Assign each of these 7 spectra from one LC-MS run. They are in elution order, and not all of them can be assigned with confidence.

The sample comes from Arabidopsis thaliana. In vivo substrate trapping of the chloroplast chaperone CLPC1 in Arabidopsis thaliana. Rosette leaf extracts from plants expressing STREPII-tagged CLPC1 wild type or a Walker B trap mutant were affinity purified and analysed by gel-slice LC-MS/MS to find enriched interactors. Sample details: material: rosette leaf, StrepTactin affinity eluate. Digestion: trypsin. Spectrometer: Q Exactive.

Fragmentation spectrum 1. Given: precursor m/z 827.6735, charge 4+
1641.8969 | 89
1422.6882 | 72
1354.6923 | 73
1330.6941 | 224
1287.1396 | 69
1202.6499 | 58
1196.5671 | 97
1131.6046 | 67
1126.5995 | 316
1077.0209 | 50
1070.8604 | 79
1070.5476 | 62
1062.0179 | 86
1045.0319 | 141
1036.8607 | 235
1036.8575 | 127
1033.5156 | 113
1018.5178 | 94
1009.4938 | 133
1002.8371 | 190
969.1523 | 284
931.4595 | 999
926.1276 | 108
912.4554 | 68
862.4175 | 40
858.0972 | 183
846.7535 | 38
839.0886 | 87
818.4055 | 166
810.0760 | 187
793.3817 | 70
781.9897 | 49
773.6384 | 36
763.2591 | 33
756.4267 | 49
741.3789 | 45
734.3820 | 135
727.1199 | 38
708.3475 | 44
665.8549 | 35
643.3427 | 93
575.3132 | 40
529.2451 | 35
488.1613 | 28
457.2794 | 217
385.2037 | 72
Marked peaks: y5 at 575.31 | y9 at 1018.52 | y10 at 1131.60 | y11 at 1202.65 | y13 at 1330.69 | y13++ at 665.85 | y14++ at 734.38 | y19++ at 1009.49 | y20++ at 1045.03 | y23+++ at 810.08 | y24+++ at 839.09 | y25+++ at 858.10 | y26+++ at 912.46 | y27+++ at 931.46 | y28+++ at 969.15 | y29+++ at 1002.84 | b4-H2O at 385.20 | b9-H2O at 862.42
Putative peptide: VTTTIGYGSPNKANSYSVHGAALGEKEVEATR
Confidence: 0.90

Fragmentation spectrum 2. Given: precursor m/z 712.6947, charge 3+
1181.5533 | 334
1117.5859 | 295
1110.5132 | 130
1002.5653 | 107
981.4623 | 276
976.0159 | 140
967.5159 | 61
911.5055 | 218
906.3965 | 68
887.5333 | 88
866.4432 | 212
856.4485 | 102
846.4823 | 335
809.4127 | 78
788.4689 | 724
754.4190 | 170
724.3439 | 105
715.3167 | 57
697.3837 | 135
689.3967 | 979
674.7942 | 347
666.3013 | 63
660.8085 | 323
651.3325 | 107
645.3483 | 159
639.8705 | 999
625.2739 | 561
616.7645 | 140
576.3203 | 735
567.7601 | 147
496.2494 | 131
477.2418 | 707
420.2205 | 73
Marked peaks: y4 at 420.22 | y5 at 477.24 | y6 at 576.32 | y7 at 689.40 | y8 at 788.47 | y9 at 887.53 | y10 at 1002.57 | y11 at 1117.59 | b8 at 906.40 | b10++ at 567.76 | b11++ at 625.27 | b13++ at 724.34 | b11-NH3++ at 616.76 | b12-NH3++ at 666.30
Putative peptide: DAKM[Oxidation]DKNSIDDVVLVGGSTR
Confidence: 0.99

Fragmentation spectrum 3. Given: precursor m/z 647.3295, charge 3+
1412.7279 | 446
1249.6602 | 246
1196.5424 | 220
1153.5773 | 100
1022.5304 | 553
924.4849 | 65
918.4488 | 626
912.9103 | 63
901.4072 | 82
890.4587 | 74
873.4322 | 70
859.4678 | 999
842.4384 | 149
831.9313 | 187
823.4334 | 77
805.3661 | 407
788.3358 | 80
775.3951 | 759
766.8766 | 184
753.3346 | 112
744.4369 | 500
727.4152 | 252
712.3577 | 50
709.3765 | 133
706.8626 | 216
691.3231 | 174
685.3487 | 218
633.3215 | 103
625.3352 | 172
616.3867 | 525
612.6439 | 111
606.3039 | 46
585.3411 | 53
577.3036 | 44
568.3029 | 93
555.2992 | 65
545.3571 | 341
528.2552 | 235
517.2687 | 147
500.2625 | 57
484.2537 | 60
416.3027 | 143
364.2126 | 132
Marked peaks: y3 at 416.30 | y5 at 616.39 | y6 at 744.44 | y7 at 859.47 | y8 at 1022.53 | y9++ at 568.30 | y10 at 1249.66 | y10++ at 625.34 | y11 at 1412.73 | y11++ at 706.86 | y12++ at 775.40 | y12+++ at 517.27 | y13++ at 831.93 | b4 at 528.26 | b5 at 691.32 | b6 at 805.37 | b7 at 918.45 | b9 at 1196.54 | y6-NH3 at 727.42 | y6-NH3++ at 364.21 | y7-NH3 at 842.44 | y12-NH3++ at 766.88 | y13-NH3++ at 823.43 | b6-NH3 at 788.34 | b7-NH3 at 901.41 | a4 at 500.26 | a7 at 890.46
Putative peptide: NYLHYNLYDQAEKLR
Confidence: 0.99

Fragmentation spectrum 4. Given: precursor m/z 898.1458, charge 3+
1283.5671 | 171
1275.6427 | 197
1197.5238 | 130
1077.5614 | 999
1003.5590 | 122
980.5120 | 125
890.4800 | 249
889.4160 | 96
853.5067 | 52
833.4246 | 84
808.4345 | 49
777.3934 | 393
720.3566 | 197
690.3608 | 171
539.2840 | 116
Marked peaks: y8 at 720.36 | y10 at 980.51 | y11 at 1077.56 | y11++ at 539.28 | b12 at 1275.64 | b15++ at 808.43
Putative peptide: AKIELSSTSQTEINLPFITADASGAK
Confidence: 0.60

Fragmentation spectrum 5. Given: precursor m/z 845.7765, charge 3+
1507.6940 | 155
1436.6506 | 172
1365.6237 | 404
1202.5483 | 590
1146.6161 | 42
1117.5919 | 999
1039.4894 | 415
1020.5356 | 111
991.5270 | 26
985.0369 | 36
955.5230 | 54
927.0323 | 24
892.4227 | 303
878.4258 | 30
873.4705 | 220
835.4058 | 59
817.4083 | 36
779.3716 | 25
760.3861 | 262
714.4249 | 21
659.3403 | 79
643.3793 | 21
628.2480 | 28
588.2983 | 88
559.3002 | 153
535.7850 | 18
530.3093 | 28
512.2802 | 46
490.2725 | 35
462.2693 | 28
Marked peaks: y6 at 588.30 | y7 at 659.34 | y8 at 760.39 | y9 at 873.47 | y10 at 1020.54 | y11 at 1117.59 | y11++ at 559.30
Putative peptide: IELSSLTQTNMSLPFITATADGPK
Confidence: 0.90
Apparently also in the isolation window: ALAAYYFGSEEAMIR [z=2] - y7 at 835.41 | y8 at 892.42 | y9 at 1039.49 | b11 at 1202.55 | y11 at 1365.62 | y12 at 1436.65 | y13 at 1507.69

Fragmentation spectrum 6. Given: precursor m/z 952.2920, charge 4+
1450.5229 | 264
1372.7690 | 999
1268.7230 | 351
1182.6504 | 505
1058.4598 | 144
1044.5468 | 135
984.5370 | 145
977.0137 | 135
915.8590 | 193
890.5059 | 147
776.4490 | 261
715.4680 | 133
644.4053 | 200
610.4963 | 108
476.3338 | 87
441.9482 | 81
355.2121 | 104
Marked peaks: y5 at 644.41 | y13++ at 776.45 | y21++ at 1182.65 | y25++ at 1372.77
Putative peptide: VVSQYSTLLAPLAVDAVLSVIDPEKPEIVDLRDIK
Confidence: 0.60

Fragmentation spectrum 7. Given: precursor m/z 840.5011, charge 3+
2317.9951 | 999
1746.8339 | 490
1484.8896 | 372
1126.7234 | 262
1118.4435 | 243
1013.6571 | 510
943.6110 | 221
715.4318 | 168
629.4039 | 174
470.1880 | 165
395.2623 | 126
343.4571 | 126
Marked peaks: y5 at 629.40 | y10 at 1126.72 | y14 at 1484.89 | b4 at 395.26
Putative peptide: APLLIIAEDVTGEALATLVVNKLR
Confidence: 0.60